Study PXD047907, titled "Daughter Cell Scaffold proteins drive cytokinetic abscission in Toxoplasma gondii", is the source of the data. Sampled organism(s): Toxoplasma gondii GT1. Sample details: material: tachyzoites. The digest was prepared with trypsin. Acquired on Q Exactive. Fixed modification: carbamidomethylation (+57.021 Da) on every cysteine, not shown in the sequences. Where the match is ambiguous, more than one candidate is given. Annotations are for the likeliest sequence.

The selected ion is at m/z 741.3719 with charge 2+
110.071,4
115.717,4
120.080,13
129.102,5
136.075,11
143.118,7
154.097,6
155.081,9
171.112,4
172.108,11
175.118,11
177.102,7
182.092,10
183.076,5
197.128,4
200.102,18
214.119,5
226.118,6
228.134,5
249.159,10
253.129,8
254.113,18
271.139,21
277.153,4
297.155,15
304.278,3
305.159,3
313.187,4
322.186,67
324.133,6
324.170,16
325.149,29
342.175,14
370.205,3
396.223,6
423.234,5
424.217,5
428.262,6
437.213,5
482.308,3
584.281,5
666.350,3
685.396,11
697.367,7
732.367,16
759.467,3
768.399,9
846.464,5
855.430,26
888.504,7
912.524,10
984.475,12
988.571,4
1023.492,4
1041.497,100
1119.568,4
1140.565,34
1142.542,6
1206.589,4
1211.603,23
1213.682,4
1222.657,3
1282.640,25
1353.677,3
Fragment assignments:
- y(1), 175.118
- y(2), 322.186
- y(3), 437.213
- y(4), 584.281
- y(5), 697.367
- y(6), 768.399
- y(7), 855.430
- y(8), 984.475
- y(9), 1041.497
- y(10), 1140.565
- y(11), 1211.603
- y(12), 1282.640
- y(13), 1353.677
- b(2), 200.102
- b(3), 271.139
- b(4), 342.175
- y(2)-17, 305.159
- y(9)-18, 1023.492
- b(2)-18, 182.092
- b(2)-17, 183.076
- b(3)-18, 253.129
- b(3)-17, 254.113
- b(4)-17, 325.149
- b(5)-18, 423.234
- b(5)-17, 424.217
- b(12)-18, 1142.542
- a(2), 172.108
- p-18^2+, 732.367
- AV-28 internal, 143.118
- AV internal, 171.112
- AAA internal, 214.119
- AVG internal, 228.134
- AAAV internal, 313.187
- immonium F, 120.080
Match: QAAAVGESALFDFR
ID confidence: 99%
Could also be: none close
PTMs: none | Formula: C66H100N18O21 | Error: -1.2 ppm | Intensity explained: 74% | Backbone bonds with an ion: 13 of 13 | Source protein: Uncharacterized protein (TGGT1_244250, S7UEL7) | Residues: 131-144 | Organism: Toxoplasma gondii | Order not fixed by the main ion series: none